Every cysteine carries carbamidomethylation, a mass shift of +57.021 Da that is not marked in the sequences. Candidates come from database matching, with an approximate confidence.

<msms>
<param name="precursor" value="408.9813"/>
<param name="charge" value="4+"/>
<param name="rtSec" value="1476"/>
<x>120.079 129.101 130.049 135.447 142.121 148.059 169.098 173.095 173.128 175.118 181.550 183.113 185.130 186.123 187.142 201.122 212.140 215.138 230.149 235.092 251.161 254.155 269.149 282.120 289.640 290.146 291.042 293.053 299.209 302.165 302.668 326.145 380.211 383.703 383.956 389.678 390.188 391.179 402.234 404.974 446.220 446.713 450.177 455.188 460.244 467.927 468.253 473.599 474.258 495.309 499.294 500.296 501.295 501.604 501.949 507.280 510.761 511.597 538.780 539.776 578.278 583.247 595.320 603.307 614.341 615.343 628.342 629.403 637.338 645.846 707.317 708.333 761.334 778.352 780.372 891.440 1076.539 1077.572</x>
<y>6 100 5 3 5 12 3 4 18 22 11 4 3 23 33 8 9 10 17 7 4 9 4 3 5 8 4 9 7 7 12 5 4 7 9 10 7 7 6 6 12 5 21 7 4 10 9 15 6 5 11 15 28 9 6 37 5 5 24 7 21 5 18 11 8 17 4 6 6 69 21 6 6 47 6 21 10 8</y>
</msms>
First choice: ITKTLGKIAEKCDR
Estimated confidence: 0.99
Chemical formula: C69H125N21O22S | Theoretical neutral mass: 1631.9029 Da | Precursor mass error: -4.1 ppm | Share of listed intensity explained: 49% | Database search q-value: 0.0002 | Precursor neutral mass: 1631.896 Da
Matched peaks: y1 at 175.118, internal-IA at 185.130, internal-GK at 186.123, a2 at 187.142, internal-TK-H2O at 212.140, b2 at 215.138, internal-TK at 230.149, y4++ at 289.640, y2 at 290.146, internal-LGK at 299.209, y6++ at 389.678, y7++ at 446.220, y3 at 450.177, y12+++ at 473.599, y13+++ at 507.280, y9++ at 538.780, y4 at 578.278, y10++ at 595.320, y11-NH3++ at 637.338, y11++ at 645.846, y5 at 707.317, y6-NH3 at 761.334, y6 at 778.352, y7 at 891.440, y9 at 1076.539

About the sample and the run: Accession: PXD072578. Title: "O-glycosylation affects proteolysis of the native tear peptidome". Source organism: Homo sapiens. Sample conditions: material: tear fluid; extract: endogenous peptides (10 kDa filtrate). No protease was added before measurement. Mass spectrometer Orbitrap Eclipse, fragmentation HCD.